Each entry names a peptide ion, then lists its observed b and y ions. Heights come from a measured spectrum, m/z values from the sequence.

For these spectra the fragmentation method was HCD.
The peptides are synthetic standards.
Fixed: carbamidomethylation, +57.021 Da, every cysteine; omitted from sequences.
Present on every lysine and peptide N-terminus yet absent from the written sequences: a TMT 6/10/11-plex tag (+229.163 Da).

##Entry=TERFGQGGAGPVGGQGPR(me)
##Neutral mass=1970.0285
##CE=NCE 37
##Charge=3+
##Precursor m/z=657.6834
172.108 (rel. 180) = y3^2
189.135 (rel. 160) = y1
236.137 (rel. 30) = y4^2
286.187 (rel. 110) = y2
308.684 (rel. 190) = b3^2
331.218 (rel. 160) = b1
343.209 (rel. 150) = y3
382.219 (rel. 60) = b4^2
391.219 (rel. 370) = y8^2
410.729 (rel. 100) = b5^2
419.730 (rel. 150) = y9^2
460.260 (rel. 340) = b2
471.267 (rel. 70) = y4
474.759 (rel. 90) = b6^2
503.269 (rel. 110) = b7^2
528.289 (rel. 170) = y5
531.780 (rel. 230) = b8^2
567.299 (rel. 320) = b9^2
585.310 (rel. 1000) = y6
595.809 (rel. 890) = b10^2
644.336 (rel. 320) = b11^2
684.379 (rel. 360) = y7
693.870 (rel. 590) = b12^2
722.381 (rel. 330) = b13^2
750.891 (rel. 340) = b14^2
756.395 (rel. 280) = y16^2
781.432 (rel. 490) = y8
814.921 (rel. 400) = b15^2
820.451 (rel. 100) = b5
820.916 (rel. 170) = y17^2
838.453 (rel. 610) = y9
843.431 (rel. 290) = b16^2
891.958 (rel. 350) = b17^2
909.490 (rel. 180) = y10
966.512 (rel. 180) = y11
1023.533 (rel. 330) = y12
1062.553 (rel. 40) = b8
1133.590 (rel. 60) = b9
1190.612 (rel. 130) = b10
1208.613 (rel. 90) = y14
1355.682 (rel. 80) = y15

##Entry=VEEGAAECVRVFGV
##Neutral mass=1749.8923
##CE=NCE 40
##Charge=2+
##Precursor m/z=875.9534
118.086 (rel. 30) = y1
175.108 (rel. 90) = y2
322.176 (rel. 80) = y3
329.239 (rel. 910) = b1
458.281 (rel. 750) = b2
577.346 (rel. 190) = y5
587.324 (rel. 450) = b3
644.345 (rel. 450) = b4
665.835 (rel. 280) = b10^2
676.414 (rel. 140) = y6
715.382 (rel. 1000) = b5
786.419 (rel. 820) = b6
788.903 (rel. 40) = b12^2
817.414 (rel. 70) = b13^2
836.445 (rel. 370) = y7
915.462 (rel. 950) = b7
965.487 (rel. 100) = y8
1036.524 (rel. 190) = y9
1075.493 (rel. 410) = b8
1107.562 (rel. 100) = y10
1164.583 (rel. 640) = y11
1174.561 (rel. 170) = b9
1293.626 (rel. 340) = y12
1422.668 (rel. 400) = y13

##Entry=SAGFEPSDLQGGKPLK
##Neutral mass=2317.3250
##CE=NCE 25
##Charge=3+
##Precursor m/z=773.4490
317.202 (rel. 120) = b1
376.276 (rel. 190) = y1
388.239 (rel. 130) = b2
445.261 (rel. 60) = b3
472.339 (rel. 60) = y4^2
489.360 (rel. 20) = y2
500.850 (rel. 80) = y5^2
529.360 (rel. 230) = y6^2
586.413 (rel. 490) = y3
592.329 (rel. 100) = b4
593.390 (rel. 110) = y7^2
649.932 (rel. 1000) = y8^2
721.372 (rel. 470) = b5
750.961 (rel. 10) = y10^2
799.488 (rel. 500) = y11^2
864.009 (rel. 90) = y12^2
866.967 (rel. 560) = b13^2
905.457 (rel. 20) = b7
943.670 (rel. 20) = y4
966.054 (rel. 110) = y14^2
972.036 (rel. 100) = b15^2
1000.692 (rel. 30) = y5
1001.572 (rel. 110) = y15^2
1020.484 (rel. 430) = b8
1057.713 (rel. 100) = y6
1133.568 (rel. 40) = b9
1185.772 (rel. 20) = y7
1261.626 (rel. 50) = b10
1318.648 (rel. 20) = b11
1375.669 (rel. 10) = b12